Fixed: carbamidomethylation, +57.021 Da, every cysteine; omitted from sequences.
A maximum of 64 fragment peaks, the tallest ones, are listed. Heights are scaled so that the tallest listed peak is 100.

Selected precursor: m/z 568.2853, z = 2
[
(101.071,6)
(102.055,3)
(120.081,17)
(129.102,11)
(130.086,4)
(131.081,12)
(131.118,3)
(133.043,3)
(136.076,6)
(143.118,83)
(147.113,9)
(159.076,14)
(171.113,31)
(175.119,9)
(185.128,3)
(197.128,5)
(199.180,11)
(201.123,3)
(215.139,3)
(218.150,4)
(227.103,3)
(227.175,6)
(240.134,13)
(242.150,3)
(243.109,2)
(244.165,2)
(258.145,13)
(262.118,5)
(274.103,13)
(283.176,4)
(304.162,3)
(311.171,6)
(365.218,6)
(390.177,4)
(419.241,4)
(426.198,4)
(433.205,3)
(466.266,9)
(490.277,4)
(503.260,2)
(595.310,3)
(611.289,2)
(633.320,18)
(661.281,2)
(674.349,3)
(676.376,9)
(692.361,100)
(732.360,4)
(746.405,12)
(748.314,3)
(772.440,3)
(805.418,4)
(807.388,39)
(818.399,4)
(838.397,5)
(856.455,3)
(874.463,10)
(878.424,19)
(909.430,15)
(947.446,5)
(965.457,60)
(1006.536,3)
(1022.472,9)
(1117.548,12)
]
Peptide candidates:
1. IGCEGTVPFR [leaning, 80%]
2. FNQLSIEER [doubtful, 10%]
Peak identities, assuming the first: 102.055 imm. E | 120.081 imm. F | 133.043 imm. C(cam) | 143.118 a2 | 171.113 b2 | 175.119 y1 | 240.134 int GTV-H2O | 258.145 int GTV | 419.241 y3 | 676.376 y6 | 805.418 y7 | 947.446 y8-H2O | 965.457 y8 | 1022.472 y9

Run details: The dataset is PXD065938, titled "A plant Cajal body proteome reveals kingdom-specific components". Organism(s): Nicotiana benthamiana. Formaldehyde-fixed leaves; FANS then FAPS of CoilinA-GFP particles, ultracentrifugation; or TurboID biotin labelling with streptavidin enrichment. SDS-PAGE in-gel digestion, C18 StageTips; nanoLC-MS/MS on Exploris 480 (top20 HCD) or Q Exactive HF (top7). Experimental condition: material: leaf nuclear fractions and isolated Cajal bodies; extract: fluorescence-activated sorted nuclei and particles, crosslink reversed; method: label-free, Orbitrap Exploris 480, top20 HCD; pooled peak list. enzyme=trypsin. Multiply charged fragments may be listed at their singly charged m/z, since the data were charge-deconvoluted.